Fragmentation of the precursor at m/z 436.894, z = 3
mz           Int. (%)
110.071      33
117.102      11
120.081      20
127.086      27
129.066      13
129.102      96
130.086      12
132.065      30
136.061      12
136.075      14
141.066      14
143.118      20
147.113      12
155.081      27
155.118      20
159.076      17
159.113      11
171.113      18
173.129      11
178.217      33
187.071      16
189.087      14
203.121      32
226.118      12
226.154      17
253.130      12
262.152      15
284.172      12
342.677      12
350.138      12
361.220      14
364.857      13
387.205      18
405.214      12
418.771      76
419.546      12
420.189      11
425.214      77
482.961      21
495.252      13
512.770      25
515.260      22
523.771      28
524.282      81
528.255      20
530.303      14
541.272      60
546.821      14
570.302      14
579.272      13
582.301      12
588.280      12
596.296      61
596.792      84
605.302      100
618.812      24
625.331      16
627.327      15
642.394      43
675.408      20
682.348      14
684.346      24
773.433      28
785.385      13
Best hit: VQRENGTVSRY
How sure: confident, 99%
Theoretical neutral mass: 1307.6582 Da
Explained intensity: 36%
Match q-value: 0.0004
Order taken from the database: R3-N5, S9-Y11
Ions assigned: 425.214 -> y3, 524.282 -> y4, 625.331 -> y5, 682.348 -> y6, 541.272 -> y9²⁺, 605.302 -> y10²⁺, 627.327 -> b5, 684.346 -> b6, 342.677 -> b6²⁺, 785.385 -> b7, 596.296 -> y10-H2O²⁺, 596.792 -> y10-NH3²⁺, 528.255 -> internal QREN, 136.075 -> immonium Y

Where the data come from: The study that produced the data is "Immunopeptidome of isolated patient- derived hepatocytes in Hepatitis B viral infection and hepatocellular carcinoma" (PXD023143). The sample is from Homo sapiens. Sample conditions: extract: HLA-I bound peptides (immunoprecipitation). Was there a digestion step? No, the peptides were measured without protease treatment. These are HCD spectra acquired on Orbitrap Fusion Lumos.